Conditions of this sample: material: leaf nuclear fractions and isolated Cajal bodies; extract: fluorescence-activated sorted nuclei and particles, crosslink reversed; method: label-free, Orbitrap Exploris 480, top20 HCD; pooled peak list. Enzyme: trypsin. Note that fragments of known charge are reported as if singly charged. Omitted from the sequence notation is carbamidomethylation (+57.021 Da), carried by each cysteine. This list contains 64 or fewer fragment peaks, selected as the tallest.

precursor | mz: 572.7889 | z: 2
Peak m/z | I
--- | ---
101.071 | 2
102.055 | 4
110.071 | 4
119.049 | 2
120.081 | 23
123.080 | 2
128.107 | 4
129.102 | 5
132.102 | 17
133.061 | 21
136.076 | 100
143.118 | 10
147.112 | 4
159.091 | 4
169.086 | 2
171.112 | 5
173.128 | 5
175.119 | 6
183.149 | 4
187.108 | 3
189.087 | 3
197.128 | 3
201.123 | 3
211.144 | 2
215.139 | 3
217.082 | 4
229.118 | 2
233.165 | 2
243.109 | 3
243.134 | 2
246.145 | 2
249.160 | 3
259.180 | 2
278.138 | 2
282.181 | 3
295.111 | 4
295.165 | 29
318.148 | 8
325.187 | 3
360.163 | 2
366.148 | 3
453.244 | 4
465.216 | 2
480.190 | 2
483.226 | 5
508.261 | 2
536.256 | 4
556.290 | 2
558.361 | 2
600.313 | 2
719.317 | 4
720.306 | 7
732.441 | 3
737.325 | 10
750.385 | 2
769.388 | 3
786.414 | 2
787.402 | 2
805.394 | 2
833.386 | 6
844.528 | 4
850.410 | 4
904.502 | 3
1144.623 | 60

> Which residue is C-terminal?
Residue: leucine or isoleucine (L/I).

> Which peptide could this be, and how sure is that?
GIM(+15.99)FANSLYL
ID confidence: 99%

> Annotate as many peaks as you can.
132.102 -> y1; 295.165 -> y2; 171.112 -> b2; 318.148 -> b3; 465.216 -> b4; 536.256 -> b5; 737.325 -> b7; 850.410 -> b8; 719.317 -> b7-18; 720.306 -> b7-17; 786.414 -> b8-64; 833.386 -> b8-17; 143.118 -> a2; 508.261 -> a5; 173.128 -> int. SL-28; 201.123 -> int. SL; 295.111 -> int. M(+15.99)F; 366.148 -> int. M(+15.99)FA; 480.190 -> int. M(+15.99)FAN; 120.081 -> immonium F; 136.076 -> immonium Y